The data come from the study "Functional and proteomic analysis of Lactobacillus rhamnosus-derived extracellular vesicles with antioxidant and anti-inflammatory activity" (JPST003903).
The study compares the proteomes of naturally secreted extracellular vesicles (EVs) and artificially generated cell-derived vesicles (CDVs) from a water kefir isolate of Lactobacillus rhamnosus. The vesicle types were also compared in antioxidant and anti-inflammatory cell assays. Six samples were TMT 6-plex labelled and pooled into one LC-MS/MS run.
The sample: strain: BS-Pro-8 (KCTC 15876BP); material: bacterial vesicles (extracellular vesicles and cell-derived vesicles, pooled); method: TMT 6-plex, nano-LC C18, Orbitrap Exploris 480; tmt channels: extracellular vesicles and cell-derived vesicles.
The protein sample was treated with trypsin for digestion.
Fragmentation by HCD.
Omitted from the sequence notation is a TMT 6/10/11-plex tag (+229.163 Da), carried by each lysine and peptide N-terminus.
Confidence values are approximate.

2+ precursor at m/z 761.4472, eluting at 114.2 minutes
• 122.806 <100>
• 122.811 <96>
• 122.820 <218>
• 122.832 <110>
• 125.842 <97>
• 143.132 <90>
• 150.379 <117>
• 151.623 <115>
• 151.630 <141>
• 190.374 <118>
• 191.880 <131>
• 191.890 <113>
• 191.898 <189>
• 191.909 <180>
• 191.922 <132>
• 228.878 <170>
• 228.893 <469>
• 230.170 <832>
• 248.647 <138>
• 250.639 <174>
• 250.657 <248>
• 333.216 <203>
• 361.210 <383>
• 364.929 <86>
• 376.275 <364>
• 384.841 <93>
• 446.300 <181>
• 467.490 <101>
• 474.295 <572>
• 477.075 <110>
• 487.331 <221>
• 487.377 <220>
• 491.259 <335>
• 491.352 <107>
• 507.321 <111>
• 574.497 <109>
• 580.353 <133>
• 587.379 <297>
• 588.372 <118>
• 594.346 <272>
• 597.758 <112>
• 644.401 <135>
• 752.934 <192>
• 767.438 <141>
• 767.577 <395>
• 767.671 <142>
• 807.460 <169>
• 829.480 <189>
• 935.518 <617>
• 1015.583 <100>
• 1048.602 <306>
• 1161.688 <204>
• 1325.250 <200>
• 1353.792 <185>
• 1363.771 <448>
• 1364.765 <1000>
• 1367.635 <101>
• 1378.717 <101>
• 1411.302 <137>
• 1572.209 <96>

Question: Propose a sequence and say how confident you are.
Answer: MLIGANVSMK, 99%

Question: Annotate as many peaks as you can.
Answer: {"tag ion": 230.170, "a1": 333.216, "b1": 361.210, "y1": 376.275, "a2": 446.300, "b2": 474.295, "y2": 507.321, "b3": 587.379, "y3": 594.346, "b4": 644.401, "prec-NH3(2+)": 752.934, "y5": 807.460, "b6": 829.480, "y7": 935.518, "b8": 1015.583, "y8": 1048.602, "y9": 1161.688}

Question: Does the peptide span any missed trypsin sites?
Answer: No missed cleavages.

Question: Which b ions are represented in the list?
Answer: b1, b2, b3, b4, b6 and b8.